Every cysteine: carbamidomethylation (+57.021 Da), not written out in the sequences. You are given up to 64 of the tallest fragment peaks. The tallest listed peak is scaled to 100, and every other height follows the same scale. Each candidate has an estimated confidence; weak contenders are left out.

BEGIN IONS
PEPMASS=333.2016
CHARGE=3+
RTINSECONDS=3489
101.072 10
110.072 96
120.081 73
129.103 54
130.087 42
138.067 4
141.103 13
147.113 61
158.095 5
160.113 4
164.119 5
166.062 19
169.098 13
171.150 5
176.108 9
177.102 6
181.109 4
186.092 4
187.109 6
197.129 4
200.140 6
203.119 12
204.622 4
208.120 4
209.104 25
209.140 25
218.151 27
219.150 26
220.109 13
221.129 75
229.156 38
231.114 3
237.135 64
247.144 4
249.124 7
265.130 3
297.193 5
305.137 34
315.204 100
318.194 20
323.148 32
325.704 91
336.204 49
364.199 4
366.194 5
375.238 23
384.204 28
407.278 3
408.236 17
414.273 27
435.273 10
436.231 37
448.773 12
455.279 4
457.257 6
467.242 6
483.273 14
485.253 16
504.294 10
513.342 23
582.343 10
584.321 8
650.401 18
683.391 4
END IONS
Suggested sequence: TFVHVVPAK
Certainty: almost certain, 99%
Lower-ranked matches: none close
Chemical formula: C48H76N12O11
Monoisotopic mass: 996.5757 Da
Error: +7.3 ppm
Share of listed intensity explained: 74%
Species: Homo sapiens
Observed mass: 996.583 Da
Stretches of unproven order: none
Fragment matches:
315.204 y3
110.072 H immonium
325.704 y6++
221.129 a2
120.081 F immonium
237.135 internal VH
147.113 y1
129.103 y1-H2O
336.204 internal VHV
130.087 y1-NH3
384.204 internal FVH
414.273 y4
218.151 y2
219.150 internal FV-CO
209.140 internal VH-CO
375.238 y7++
513.342 y5
650.401 y6
485.253 b4
483.273 internal FVHV
141.103 internal PA-CO
169.098 internal PA
448.773 y8++
435.273 internal VHVV
584.321 b5
249.124 b2
200.140 y2-H2O
457.257 a4
467.242 b4-H2O
297.193 y3-H2O
197.129 internal VP
683.391 b6
247.144 internal FV
231.114 b2-H2O

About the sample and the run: The sample was sourced from Homo sapiens. Recorded for this sample: method: Q Exactive, LC-MS/MS. Protein digestion was performed with trypsin. Which fragmentation method? HCD.